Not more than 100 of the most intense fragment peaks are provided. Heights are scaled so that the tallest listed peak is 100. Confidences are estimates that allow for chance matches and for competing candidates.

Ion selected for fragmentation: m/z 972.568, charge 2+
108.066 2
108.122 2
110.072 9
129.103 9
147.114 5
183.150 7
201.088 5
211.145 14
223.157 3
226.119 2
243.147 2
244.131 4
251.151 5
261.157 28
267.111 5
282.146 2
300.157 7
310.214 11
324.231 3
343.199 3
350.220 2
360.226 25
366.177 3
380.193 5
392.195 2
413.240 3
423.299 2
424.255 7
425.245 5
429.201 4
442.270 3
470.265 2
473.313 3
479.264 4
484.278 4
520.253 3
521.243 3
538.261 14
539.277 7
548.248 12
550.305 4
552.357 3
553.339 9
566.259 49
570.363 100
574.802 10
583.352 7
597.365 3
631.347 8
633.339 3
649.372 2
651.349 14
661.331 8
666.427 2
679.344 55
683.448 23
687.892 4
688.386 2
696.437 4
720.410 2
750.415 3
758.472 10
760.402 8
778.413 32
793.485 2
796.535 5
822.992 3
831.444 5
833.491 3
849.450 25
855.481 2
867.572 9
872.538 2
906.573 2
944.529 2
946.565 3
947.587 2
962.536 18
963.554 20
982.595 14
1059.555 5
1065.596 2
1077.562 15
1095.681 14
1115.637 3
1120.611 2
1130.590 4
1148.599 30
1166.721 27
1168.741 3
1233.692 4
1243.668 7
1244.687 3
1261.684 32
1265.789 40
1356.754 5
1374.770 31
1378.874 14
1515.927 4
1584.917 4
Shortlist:
#1 EAVEHIVALDAILPIVNK: very strong, 99%
Modifications: none
Molecular formula: C89H150N22O26
Theoretical neutral mass: 1943.1092 Da
Bonds covered: 16 of 17
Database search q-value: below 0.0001
Protein match: Phosphate-binding protein (pstS, Q728X5)
Location: 96-113
Identified fragments:
y1	147.114
y2	261.157
y3	360.226
y4	473.313
y5	570.363
y6	683.448
y7	796.535
y8	867.572
y9	982.595
y10	1095.681
y11	1166.721
y12	1265.789
y13	1378.874
y14	1515.927
y14²⁺	758.472
y15²⁺	822.992
b2	201.088
b3	300.157
b4	429.201
b5	566.259
b6	679.344
b7	778.413
b8	849.450
b9	962.536
b10	1077.562
b11	1148.599
b11²⁺	574.802
b12	1261.684
b12²⁺	631.347
b13	1374.770
b13²⁺	687.892
b15	1584.917
y1-H2O	129.103
y2-H2O	243.147
y2-NH3	244.131
y3-NH3	343.199
y5-NH3	553.339
y6-NH3	666.427
b3-H2O	282.146
b5-H2O	548.248
b6-H2O	661.331
b7-H2O	760.402
b8-H2O	831.444
b9-H2O	944.529
b10-H2O	1059.555
b11-H2O	1130.590
b12-H2O	1243.668
b13-H2O	1356.754
b16-H2O²⁺	833.491
a5	538.261
a6	651.349
a7	750.415
a11	1120.611
a12	1233.692
parent-H2O²⁺	963.554
int LP-CO	183.150
int LP	211.145
int HI-CO	223.157
int HI	251.151
int EH	267.111
int PIV	310.214
int ILP	324.231
int HIV	350.220
int VEH	366.177
int EHI	380.193
int LDAI	413.240
int LPIV	423.299
int PIVN	424.255
int VEHI	479.264
immonium H	110.072

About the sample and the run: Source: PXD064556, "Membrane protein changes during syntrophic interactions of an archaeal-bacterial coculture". The study covers Nitratidesulfovibrio vulgaris str. Hildenborough and Methanococcus maripaludis S2. Sample details: material: whole cells; medium: CCMA medium, anaerobic, 37 °C; time: stationary phase. Peptides were produced with trypsin as the protease. The spectra come from Orbitrap Exploris 480, and fragmentation was by HCD.